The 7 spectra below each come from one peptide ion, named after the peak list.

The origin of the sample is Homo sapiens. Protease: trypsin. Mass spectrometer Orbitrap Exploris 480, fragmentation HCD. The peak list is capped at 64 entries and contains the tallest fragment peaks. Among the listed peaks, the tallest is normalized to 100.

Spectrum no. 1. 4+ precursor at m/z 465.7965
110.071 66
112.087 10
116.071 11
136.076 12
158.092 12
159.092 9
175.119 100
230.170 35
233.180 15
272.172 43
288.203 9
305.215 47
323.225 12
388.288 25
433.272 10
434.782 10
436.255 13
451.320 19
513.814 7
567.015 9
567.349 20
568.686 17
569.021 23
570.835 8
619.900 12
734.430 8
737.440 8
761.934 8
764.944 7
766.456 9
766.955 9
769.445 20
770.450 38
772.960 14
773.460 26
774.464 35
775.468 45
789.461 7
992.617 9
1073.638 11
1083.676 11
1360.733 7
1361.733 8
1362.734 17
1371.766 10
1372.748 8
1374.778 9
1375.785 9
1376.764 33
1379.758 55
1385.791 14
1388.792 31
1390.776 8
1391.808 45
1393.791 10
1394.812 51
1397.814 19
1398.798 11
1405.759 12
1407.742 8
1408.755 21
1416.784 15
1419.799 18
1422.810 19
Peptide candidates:
* (tmtpro)-MK(tmtpro)TGNK(tmtpro)IR | fairly confident, 90%
Explained intensity: 18%
Bonds covered: 6 of 7
Labelled peaks: 175.119 is y1; 288.203 is y2; 992.617 is y6; 436.255 is b1; 434.782 is b2²⁺; 513.814 is b4²⁺; 570.835 is b5²⁺; 158.092 is y1-NH3; 112.087 is imm R-NH3; 305.215 is cleaved tag

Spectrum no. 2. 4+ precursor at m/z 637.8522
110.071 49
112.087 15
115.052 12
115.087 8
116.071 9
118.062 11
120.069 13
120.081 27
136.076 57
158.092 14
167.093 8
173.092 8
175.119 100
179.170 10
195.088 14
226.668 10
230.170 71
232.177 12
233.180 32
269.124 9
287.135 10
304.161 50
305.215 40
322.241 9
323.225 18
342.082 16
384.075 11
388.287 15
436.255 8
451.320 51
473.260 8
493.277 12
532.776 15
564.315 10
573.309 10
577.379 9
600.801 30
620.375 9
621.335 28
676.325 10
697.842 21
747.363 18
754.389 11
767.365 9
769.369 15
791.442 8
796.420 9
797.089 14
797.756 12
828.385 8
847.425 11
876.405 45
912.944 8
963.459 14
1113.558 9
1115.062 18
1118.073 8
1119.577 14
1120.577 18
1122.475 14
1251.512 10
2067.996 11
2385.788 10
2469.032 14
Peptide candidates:
* (tmtpro)-K(tmtpro)QK(tmtpro)EMDEAATAEER | confident, 99%
Explained intensity: 27%
Bonds covered: 7 of 13
Labelled peaks: 175.119 is y1; 304.161 is y2; 676.325 is y6; 747.363 is y7; 876.405 is y8; 1122.475 is y10; 1251.512 is y11; 158.092 is y1-NH3; 287.135 is y2-NH3; 112.087 is imm R-NH3; 305.215 is cleaved tag

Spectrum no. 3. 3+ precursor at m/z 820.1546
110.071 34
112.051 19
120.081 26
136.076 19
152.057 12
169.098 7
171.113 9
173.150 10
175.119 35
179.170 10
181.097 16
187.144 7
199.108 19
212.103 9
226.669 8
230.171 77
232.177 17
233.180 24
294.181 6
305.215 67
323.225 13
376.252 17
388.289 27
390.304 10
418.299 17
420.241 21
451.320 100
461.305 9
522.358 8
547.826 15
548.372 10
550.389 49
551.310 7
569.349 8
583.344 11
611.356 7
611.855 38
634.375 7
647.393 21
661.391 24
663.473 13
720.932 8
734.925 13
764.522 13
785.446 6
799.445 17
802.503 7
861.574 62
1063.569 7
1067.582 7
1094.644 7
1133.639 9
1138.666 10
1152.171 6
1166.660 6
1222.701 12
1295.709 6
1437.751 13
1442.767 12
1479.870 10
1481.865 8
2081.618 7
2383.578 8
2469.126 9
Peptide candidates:
* (tmtpro)-DNK(tmtpro)QAGVFEPTIVK(tmtpro) | confident, 99%
Explained intensity: 46%
Bonds covered: 11 of 13
Labelled peaks: 451.320 is y1; 550.389 is y2; 663.473 is y3; 764.522 is y4; 861.574 is y5; 569.349 is y7²⁺; 647.393 is y9²⁺; 420.241 is b1; 1094.644 is b4; 547.826 is b4²⁺; 583.344 is b5²⁺; 1222.701 is b6; 611.855 is b6²⁺; 661.391 is b7²⁺; 734.925 is b8²⁺; 799.445 is b9²⁺; 120.081 is imm F; 305.215 is cleaved tag

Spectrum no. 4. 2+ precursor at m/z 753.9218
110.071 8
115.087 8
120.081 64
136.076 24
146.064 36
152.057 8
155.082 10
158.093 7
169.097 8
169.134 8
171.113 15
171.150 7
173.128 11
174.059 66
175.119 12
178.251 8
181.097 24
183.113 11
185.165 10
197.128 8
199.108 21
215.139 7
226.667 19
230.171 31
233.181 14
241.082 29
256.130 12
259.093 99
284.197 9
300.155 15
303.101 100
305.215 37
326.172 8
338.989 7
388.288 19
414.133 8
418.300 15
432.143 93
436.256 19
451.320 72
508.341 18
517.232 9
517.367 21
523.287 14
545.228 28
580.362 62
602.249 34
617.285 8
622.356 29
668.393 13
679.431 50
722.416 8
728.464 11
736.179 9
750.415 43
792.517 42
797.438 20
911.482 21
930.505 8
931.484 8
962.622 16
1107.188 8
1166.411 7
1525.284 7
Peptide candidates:
* (ac)-MEEIGILVEK(tmtpro) | confident, 99%
Explained intensity: 55%
Bonds covered: 9 of 9
Labelled peaks: 451.320 is y1; 580.362 is y2; 679.431 is y3; 792.517 is y4; 962.622 is y6; 174.059 is b1; 303.101 is b2; 432.143 is b3; 545.228 is b4; 602.249 is b5; 414.133 is b3-H2O; 146.064 is a1; 517.232 is a4; 171.113 is internal IG; 241.082 is internal EE-H2O; 259.093 is internal EE; 284.197 is internal IGI; 300.155 is internal EIG; 305.215 is cleaved tag

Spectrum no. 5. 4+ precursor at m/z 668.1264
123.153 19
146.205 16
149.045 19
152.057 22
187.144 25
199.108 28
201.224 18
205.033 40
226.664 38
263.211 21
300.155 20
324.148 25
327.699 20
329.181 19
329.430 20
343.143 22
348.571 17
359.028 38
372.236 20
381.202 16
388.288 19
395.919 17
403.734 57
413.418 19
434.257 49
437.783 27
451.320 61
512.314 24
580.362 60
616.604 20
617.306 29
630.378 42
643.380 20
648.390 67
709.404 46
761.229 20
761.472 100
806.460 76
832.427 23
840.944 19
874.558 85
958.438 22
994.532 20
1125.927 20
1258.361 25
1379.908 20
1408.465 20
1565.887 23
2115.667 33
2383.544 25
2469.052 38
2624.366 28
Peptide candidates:
* (tmtpro)-EITLLMQTLNTLSTPEEK(tmtpro) | confident, 99%
Explained intensity: 44%
Bonds covered: 9 of 17
Labelled peaks: 451.320 is y1; 580.362 is y2; 709.404 is y3; 806.460 is y4; 403.734 is y4²⁺; 994.532 is y6; 434.257 is b1; 648.390 is b3; 761.472 is b4; 874.558 is b5; 630.378 is b3-H2O; 199.108 is internal TP; 329.181 is internal TLN

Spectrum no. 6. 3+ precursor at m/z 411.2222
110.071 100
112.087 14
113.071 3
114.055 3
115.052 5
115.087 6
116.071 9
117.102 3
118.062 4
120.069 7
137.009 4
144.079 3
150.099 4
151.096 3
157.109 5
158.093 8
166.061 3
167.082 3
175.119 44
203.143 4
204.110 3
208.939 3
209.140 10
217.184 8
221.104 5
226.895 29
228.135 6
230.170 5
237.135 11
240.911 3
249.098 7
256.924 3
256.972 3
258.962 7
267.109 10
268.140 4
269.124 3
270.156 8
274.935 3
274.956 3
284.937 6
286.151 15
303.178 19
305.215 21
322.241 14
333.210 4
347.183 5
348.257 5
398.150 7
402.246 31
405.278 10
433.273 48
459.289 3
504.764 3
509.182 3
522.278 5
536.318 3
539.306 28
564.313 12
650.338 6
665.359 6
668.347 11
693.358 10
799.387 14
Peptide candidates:
* (tmtpro)-QMEHVQR | confident, 99%
Explained intensity: 71%
Bonds covered: 6 of 6
Labelled peaks: 175.119 is y1; 303.178 is y2; 402.246 is y3; 539.306 is y4; 270.156 is y4²⁺; 668.347 is y5; 799.387 is y6; 433.273 is b1; 564.313 is b2; 693.358 is b3; 157.109 is y1-H2O; 158.093 is y1-NH3; 286.151 is y2-NH3; 522.278 is y4-NH3; 650.338 is y5-H2O; 405.278 is a1; 536.318 is a2; 665.359 is a3; 209.140 is internal HV-CO; 228.135 is internal VQ; 237.135 is internal HV; 249.098 is internal EH-H2O; 267.109 is internal EH; 398.150 is internal MEH; 110.071 is imm H; 112.087 is imm R-NH3; 305.215 is cleaved tag

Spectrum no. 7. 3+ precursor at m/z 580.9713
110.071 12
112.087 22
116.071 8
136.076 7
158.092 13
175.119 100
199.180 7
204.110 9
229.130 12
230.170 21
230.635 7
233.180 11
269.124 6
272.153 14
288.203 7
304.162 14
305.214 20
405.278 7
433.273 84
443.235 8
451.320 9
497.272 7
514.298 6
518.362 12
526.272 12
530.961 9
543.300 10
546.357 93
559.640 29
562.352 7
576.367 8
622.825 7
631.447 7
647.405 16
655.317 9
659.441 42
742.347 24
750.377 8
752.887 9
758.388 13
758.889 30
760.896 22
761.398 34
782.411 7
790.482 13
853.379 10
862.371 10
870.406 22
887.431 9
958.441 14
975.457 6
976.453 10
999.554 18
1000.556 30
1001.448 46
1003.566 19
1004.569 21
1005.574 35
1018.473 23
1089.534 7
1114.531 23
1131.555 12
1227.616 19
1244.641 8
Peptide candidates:
* (tmtpro)-QLIMQSEM(ox)RER | fairly confident, 95%
Explained intensity: 48%
Bonds covered: 8 of 10
Labelled peaks: 175.119 is y1; 304.162 is y2; 230.635 is y3²⁺; 433.273 is b1; 546.357 is b2; 659.441 is b3; 790.482 is b4; 1005.574 is b6; 158.092 is y1-NH3; 443.235 is y3-NH3; 543.300 is y4-CH4SO; 887.431 is y7-CH4SO; 1018.473 is y8-CH4SO; 1131.555 is y9-CH4SO; 1244.641 is y10-CH4SO; 405.278 is a1; 518.362 is a2; 631.447 is a3; 559.640 is parent-CH4SO³⁺; 112.087 is imm R-NH3; 305.214 is cleaved tag